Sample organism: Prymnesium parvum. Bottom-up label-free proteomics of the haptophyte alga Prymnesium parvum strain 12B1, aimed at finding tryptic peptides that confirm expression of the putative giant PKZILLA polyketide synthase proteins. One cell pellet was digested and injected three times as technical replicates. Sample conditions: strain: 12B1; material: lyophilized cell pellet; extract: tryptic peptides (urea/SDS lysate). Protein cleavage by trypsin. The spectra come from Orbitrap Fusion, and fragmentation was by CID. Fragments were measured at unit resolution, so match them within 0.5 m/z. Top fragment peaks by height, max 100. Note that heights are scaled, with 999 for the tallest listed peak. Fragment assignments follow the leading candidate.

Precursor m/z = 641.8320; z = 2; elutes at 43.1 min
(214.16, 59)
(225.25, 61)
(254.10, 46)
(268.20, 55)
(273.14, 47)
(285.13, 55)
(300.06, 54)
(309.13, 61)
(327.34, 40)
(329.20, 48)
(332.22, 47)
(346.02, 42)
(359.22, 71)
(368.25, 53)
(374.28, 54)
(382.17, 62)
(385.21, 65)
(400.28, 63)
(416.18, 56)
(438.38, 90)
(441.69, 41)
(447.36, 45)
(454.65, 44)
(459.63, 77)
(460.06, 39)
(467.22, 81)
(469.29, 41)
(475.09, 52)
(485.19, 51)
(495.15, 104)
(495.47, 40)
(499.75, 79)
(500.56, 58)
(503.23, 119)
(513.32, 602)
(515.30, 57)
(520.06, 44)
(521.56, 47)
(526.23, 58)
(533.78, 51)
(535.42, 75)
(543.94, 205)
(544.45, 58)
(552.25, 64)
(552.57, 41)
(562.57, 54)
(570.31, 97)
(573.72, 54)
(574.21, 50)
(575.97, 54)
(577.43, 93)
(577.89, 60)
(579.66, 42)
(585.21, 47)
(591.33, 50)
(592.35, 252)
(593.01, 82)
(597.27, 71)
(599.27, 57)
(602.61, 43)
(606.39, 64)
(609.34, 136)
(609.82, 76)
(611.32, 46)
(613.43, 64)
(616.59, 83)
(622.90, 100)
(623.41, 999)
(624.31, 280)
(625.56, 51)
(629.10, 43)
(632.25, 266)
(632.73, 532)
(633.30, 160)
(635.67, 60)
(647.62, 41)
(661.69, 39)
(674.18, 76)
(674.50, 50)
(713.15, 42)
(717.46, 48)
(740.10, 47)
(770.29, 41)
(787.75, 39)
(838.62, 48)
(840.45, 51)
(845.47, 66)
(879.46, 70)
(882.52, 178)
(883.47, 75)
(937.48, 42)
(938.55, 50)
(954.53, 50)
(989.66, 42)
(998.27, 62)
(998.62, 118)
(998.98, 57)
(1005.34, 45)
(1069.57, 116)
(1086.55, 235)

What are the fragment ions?
577.43 [y5] | 998.62 [y9] | 1069.57 [y10] | 214.16 [b2] | 285.13 [b3] | 382.17 [b4] | 495.15 [b5] | 609.34 [b6] | 268.20 [b3-NH3] | 591.33 [b6-H2O] | 467.22 [a5] | 592.35 [b6-NH3 or y11++] | 632.73 [precursor-H2O++]

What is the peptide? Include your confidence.
VNAPLNPEETAK
Confidence in the match: 0.98